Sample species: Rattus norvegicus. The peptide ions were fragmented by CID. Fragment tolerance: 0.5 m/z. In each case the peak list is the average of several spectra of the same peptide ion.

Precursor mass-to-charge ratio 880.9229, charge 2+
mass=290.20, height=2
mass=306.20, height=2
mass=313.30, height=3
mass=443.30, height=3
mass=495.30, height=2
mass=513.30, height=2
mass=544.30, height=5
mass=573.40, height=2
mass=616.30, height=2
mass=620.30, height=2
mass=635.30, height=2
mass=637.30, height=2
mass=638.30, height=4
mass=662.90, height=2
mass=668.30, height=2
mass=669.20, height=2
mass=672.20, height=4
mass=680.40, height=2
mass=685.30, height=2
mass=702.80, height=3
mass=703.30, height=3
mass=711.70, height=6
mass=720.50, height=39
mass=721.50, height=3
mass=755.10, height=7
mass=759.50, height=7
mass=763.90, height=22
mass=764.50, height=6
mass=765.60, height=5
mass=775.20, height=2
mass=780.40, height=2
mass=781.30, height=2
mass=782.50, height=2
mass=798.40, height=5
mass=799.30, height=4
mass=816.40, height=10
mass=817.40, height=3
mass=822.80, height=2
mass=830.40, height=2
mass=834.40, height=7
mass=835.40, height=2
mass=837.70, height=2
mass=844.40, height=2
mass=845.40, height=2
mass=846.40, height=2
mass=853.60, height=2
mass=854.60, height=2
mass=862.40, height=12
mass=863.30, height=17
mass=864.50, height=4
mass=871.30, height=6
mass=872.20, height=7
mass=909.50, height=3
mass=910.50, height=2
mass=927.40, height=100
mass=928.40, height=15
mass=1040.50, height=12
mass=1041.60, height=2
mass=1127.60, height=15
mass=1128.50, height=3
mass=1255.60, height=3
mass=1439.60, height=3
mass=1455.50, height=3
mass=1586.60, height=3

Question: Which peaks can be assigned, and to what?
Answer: y(2) +MR = 306.20, y(3) +H = 443.30, y(4) +T = 544.30, y(7) +ASQ = 830.40, y(8) +P = 927.40, y(9) +L = 1040.50, y(10) +S = 1127.60, y(11) +Q = 1255.60, y(13) +PS = 1439.60, y(13)++ = 720.50, y(14)++ +S = 763.90, b(8) = 834.40, b(15) = 1586.60, y(8)-H2O = 909.50, b(6)-H2O = 616.30, b(7)-H2O = 703.30, b(8)-H2O = 816.40, b(8) M+1 = 835.40, y(8) M+1 = 928.40, y(9) M+1 = 1041.60, y(10) M+1 = 1128.50

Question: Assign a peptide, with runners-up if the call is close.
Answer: SFSPSQSLPASQTHMR
Chance of being right: 99%

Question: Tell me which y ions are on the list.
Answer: y2, y3, y4, y7, y8, y9, y10, y11, y13 and y14.

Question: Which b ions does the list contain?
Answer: b8 and b15.

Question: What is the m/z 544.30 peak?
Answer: That peak, m/z 544.30, is y(4): the last 4 residues (THMR), charge 1+.